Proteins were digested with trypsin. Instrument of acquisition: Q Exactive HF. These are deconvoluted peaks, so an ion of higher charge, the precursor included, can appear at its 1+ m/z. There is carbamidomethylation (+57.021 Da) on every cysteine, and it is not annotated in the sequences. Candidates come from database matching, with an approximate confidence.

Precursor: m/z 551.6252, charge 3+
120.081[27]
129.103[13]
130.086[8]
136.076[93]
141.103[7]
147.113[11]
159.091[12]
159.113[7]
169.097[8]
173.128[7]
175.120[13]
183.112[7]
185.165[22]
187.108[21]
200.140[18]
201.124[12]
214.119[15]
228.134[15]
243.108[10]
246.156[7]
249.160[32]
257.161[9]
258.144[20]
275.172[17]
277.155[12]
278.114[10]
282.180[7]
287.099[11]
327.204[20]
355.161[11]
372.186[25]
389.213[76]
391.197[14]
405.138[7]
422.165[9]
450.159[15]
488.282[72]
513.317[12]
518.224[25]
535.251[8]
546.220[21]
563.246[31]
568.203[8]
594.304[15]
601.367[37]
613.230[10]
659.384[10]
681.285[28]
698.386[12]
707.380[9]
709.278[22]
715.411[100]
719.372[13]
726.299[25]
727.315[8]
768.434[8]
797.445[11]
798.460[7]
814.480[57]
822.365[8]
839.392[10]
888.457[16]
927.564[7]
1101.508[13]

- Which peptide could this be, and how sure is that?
  LYGDNYLVNLVNQK
Reliability: confident, 99%

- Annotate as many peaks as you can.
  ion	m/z
y1-18	129.103
y1-17	130.086
Imm-Y	136.076
y1	147.113
internal-NL-28	200.140
internal-VN	214.119
internal-NL	228.134
internal-NQ	243.108
a2	249.160
y2-18	257.161
y2-17	258.144
y2	275.172
b2	277.155
internal-NY	278.114
internal-GDN	287.099
internal-LVN	327.204
y3-17	372.186
y3	389.213
internal-NYL	391.197
internal-YGDN	450.159
y4	488.282
a5	535.251
b5-17	546.220
b5	563.246
y5	601.367
y6-17	698.386
b6-17	709.278
y6	715.411
y7-17	797.445
y7	814.480
b7-17	822.365
b7	839.392
y8	927.564

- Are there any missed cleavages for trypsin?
  No, none.

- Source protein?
  SAC domain-containing protein (SMACR_01583, A0A8S9A2D9), residues 330 to 343.

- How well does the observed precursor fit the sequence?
  Theory gives m/z 551.6263; the error is then -1.9 ppm.

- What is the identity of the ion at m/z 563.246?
  m/z 563.246 is labelled b5, which refers to the first 5 residues (LYGDN), charge 1+.